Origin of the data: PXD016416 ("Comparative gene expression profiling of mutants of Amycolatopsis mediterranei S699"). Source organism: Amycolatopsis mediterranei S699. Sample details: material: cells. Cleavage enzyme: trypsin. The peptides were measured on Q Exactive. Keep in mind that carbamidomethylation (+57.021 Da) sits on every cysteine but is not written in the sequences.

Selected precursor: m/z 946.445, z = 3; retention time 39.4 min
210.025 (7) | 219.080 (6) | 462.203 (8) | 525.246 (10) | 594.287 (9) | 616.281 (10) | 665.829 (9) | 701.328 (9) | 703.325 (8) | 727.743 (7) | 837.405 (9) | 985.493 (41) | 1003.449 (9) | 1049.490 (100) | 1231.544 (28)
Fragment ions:
594.287 y5
837.405 y8 +ATA
1049.490 y10 +PD
525.246 y10^2
219.080 b2 +AM(ox)
462.203 b5 +ATA
1003.449 b10
1231.544 b12 +ID
985.493 y10-64
Hits:
#1 AM(ox)ATALQNGEIDVAASTQPDATAAQTM(ox)K 90%
Calculated monoisotopic mass: 2836.3219 Da
Matched intensity: 82%
From protein: Dipeptide/oligopeptide ABC transporter periplasmic protein (RAM_41245, A0A9R0P5V1)
Location: 297-324
Species: Amycolatopsis mediterranei
Precursor neutral mass: 2836.313 Da
Residues the ladder does not order: A1-M2, A3-A5, L6-E10, I11-D12, V13-Q18, P19-D20, A21-A23, A24-K28